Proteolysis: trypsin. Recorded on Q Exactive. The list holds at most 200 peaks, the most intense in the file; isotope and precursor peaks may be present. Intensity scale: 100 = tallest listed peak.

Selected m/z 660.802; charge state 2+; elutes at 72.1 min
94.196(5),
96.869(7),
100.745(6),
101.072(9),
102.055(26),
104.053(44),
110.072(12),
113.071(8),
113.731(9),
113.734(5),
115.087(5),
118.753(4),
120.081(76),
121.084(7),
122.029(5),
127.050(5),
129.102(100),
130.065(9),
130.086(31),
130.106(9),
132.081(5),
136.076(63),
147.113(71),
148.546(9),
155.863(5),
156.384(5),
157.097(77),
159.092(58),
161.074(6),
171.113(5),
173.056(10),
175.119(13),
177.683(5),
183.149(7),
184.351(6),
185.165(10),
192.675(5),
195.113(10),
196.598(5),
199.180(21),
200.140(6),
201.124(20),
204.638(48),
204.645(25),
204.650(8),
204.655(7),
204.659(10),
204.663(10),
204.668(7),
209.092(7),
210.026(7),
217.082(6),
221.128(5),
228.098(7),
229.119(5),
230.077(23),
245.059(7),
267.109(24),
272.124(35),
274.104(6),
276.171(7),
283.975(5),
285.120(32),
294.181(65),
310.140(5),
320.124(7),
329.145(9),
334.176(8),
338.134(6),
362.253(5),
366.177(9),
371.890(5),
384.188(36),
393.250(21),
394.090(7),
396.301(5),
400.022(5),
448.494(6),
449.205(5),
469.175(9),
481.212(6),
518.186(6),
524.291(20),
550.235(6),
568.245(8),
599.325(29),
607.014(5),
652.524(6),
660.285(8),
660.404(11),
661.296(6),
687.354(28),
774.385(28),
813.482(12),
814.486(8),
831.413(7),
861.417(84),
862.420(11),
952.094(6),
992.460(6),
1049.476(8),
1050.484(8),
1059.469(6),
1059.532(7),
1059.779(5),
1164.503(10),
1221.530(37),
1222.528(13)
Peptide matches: {"VGDGMSSYMVFK": "secure, 99%"}
Mods: none; Formula: C58H89N13O18S2; Calculated mass: 1319.5890 Da; Explained intensity: 54%; Cleavages seen: 11 of 11; Residues the ladder does not order: none
Marked peaks: 129.102 [a2], 861.417 [y7], 157.097 [b2], 120.081 [F immonium], 147.113 [y1], 294.181 [y2], 136.076 [Y immonium], 104.053 [M immonium], 1221.530 [y11], 272.124 [b3], 130.086 [y1-17], 687.354 [y5], 774.385 [y6], 230.077 [internal-GDG], 393.250 [y3], 524.291 [y4], 1222.528 [y11 13C], 862.420 [y7 13C], 173.056 [internal-GD], 1164.503 [y10], 469.175 [internal-MSSY], 329.145 [b4], 130.106 [a2 13C], 1049.476 [y9], 1050.484 [y9 13C], 276.171 [y2-18], 121.084 [F immonium 13C], 320.124 [internal-SSY-18], 338.134 [internal-SSY], 481.212 [internal-SYMV], 992.460 [y8]